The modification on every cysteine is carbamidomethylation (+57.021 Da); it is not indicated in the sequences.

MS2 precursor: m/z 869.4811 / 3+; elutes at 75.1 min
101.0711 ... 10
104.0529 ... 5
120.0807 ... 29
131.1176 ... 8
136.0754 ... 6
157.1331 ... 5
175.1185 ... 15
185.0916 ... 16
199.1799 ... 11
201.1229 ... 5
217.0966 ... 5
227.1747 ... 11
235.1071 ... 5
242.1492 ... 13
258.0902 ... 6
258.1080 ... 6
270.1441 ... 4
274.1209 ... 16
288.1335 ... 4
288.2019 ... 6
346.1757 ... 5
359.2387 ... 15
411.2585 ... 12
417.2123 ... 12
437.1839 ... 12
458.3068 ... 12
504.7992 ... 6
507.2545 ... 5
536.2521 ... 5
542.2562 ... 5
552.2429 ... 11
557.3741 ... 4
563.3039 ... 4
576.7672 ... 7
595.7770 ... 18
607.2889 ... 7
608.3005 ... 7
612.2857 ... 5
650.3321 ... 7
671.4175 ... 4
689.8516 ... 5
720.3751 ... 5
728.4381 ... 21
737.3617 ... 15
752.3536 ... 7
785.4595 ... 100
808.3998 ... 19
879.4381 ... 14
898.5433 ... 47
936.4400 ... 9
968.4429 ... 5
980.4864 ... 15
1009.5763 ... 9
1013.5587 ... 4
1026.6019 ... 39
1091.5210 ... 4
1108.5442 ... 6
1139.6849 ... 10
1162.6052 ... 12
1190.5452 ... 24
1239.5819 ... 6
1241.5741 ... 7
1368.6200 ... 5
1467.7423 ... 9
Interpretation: LLPSPGPATEAQFSAIQLGGNVVALR [very strong]
PTMs: none
Elemental formula: C117H192N32O35
Error: -0.5 ppm
Intensity explained: 57%
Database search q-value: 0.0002
Residues whose order the peaks leave open: P3-S4, P5-Q12, F13-A15
Ion assignments: 101.07 -> immonium Q; 120.08 -> immonium F; 175.12 -> y1; 185.09 -> int PS; 199.18 -> a2; 217.10 -> int FS-H2O; 227.17 -> b2; 235.11 -> int FS; 242.15 -> int IQ; 270.14 -> int PAT; 288.20 -> y2; 359.24 -> y3; 411.26 -> b4; 458.31 -> y4; 507.25 -> int PSPGPA; 557.37 -> y5; 671.42 -> y6; 728.44 -> y7; 785.46 -> y8; 898.54 -> y9; 1009.58 -> y10-NH3; 1026.60 -> y10; 1139.68 -> y11; 1162.61 -> b12; 1467.74 -> b15
Likely interfering peptide: LCYVALDFEQEMQTAASSSSLEK, charge 3, m/z 869.74; its peaks: 274.12 -> b2; 437.18 -> b3; 536.25 -> b4; 563.30 -> y5; 607.29 -> b5; 650.33 -> y6; 720.38 -> b6; 737.36 -> y7; 808.40 -> y8; 879.44 -> y9; 980.49 -> y10; 1108.54 -> y11; 1239.58 -> y12; 1368.62 -> y13

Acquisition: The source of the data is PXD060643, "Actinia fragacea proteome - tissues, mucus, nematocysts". The sample was prepared from Actinia fragacea. The proteins underwent trypsin digestion. The peptides were measured on Q Exactive HF.